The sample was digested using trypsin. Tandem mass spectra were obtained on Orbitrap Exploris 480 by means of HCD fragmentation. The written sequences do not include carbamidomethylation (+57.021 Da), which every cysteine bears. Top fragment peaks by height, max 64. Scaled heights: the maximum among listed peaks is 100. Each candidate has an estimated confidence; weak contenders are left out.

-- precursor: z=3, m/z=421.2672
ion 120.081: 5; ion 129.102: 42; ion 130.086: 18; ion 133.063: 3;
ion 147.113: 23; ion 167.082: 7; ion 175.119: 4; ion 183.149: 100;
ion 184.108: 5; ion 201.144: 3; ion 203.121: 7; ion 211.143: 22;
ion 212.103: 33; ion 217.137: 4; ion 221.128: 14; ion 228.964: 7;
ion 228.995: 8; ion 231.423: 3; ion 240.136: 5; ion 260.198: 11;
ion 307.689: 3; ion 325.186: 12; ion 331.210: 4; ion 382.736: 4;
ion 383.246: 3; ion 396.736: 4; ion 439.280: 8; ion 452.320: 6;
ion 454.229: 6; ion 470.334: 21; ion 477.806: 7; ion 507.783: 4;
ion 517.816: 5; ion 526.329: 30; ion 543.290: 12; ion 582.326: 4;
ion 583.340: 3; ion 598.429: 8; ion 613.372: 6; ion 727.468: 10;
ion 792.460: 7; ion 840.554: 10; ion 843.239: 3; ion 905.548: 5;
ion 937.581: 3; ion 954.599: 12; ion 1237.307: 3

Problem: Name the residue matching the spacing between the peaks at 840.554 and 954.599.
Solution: Here the gap is 114.045, a match for asparagine (N) with its residue mass of 114.043.

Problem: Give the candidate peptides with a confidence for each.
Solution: {"PIPNLEKPIIK": "99%"}

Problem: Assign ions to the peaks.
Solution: a2+ (183.15) | y1-H2O+ (129.10) | internal PN (212.10) | y9++ (526.33) | y1+ (147.11) | b2+ (211.14) | y4+ (470.33) | y1-NH3+ (130.09) | y8+ (954.60) | internal IPN (325.19) | y2+ (260.20) | y7+ (840.55) | y6+ (727.47) | y5+ (598.43) | y8++ (477.81) | b7+ (792.46) | internal PNLE (454.23) | y4-H2O+ (452.32) | y9-NH3++ (517.82) | internal PN-CO (184.11) | b7++ (396.74) | internal PNLEK (582.33) | y8-NH3+ (937.58)

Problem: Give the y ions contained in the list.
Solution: y1, y2, y4, y5, y6, y7, y8 and y9.

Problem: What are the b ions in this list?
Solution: b2 and b7.